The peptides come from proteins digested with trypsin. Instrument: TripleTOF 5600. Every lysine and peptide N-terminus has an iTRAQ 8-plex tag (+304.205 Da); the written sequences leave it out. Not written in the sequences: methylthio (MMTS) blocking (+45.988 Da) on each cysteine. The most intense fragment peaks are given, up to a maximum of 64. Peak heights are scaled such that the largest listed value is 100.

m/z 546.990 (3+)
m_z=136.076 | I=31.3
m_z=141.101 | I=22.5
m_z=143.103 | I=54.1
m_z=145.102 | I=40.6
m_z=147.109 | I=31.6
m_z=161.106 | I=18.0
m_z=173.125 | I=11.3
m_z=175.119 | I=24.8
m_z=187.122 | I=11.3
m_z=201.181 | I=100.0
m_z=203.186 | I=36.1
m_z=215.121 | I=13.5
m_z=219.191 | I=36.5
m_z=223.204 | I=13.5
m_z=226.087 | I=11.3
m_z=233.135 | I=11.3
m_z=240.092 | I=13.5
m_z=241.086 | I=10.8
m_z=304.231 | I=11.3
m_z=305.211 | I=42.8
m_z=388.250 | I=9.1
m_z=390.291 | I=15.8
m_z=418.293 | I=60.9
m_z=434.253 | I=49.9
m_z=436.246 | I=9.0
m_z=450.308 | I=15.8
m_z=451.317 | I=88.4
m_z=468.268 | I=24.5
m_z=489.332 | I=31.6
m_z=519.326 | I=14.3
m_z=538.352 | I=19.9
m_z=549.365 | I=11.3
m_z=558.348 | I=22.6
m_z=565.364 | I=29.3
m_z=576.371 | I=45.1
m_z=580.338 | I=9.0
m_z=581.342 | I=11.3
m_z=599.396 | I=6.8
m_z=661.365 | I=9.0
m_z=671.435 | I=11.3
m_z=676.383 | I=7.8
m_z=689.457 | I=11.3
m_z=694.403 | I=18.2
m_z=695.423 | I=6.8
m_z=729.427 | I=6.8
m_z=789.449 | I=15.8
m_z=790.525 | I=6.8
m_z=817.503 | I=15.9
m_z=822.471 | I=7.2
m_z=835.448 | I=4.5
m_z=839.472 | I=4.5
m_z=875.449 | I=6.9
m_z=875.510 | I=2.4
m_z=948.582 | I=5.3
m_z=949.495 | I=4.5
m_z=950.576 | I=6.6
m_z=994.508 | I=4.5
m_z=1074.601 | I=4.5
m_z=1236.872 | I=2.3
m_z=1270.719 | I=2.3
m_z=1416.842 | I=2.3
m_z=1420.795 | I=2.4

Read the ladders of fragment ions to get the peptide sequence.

The precursor at m/z 546.990, charge 3+, has a neutral mass of 1637.948 Da.

y ions: C-terminus first, starting mass water plus a proton (19.018):
y1 451.317: +432.299 = K(+304.21)
y2 565.364: +114.047 = N
y3 694.403: +129.039 = E
y4 822.471: +128.068 = Q
Subtracting the last y ion from MH+: 816.48 = an unassigned stretch

Start at 1.007 (a proton) and follow the b series from the N-terminus:
b1 418.293: +417.286 = L/I with the terminal +304.21
b2 489.332: +71.039 = A
b3 576.371: +87.039 = S
b4 689.457: +113.086 = L/I
b5 817.503: +128.046 = Q
b7 1074.601: +257.098 = perhaps A + W, or E + Q (order unknown)
From the final b ion to the whole peptide (MH+ minus water): 546.34 = perhaps K(+304.21) + N (order unknown)

Match = LASLQQENK, mass (calc.) = 1637.956 Da. The steps do not tell L from I, so the letters chosen there are not shown by the ladders.

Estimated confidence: confident, 99%
Peak assignments:
451.317 y1 +K
565.364 y2 +N
694.403 y3 +E
822.471 y4 +Q
418.293 b1 +L
489.332 b2 +A
576.371 b3 +S
689.457 b4 +L
817.503 b5 +Q
1074.601 b7 +QE
676.383 y3-H2O
558.348 b3-H2O
671.435 b4-H2O
305.211 cleaved tag